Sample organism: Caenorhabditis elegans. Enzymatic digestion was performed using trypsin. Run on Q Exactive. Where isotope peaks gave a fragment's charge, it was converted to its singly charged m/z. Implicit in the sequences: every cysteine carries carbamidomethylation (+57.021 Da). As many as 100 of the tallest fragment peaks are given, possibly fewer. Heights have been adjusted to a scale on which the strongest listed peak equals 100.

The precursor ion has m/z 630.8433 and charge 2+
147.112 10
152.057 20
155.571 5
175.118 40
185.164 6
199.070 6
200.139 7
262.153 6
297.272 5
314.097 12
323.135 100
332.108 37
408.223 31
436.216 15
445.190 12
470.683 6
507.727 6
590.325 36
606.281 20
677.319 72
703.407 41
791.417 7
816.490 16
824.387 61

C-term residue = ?
R, arginine.

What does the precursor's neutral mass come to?
1259.672 Da, obtained as 2 × (m/z − 1.00728).

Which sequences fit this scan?
DTDLLILTNSR
Est. probability: 99%
Competing matches: none found

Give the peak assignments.
y1	175.118
b2-H2O	199.070
y2	262.153
b3-H2O	314.097
b3	332.108
b4	445.190
y5	590.325
y6	703.407
y7	816.490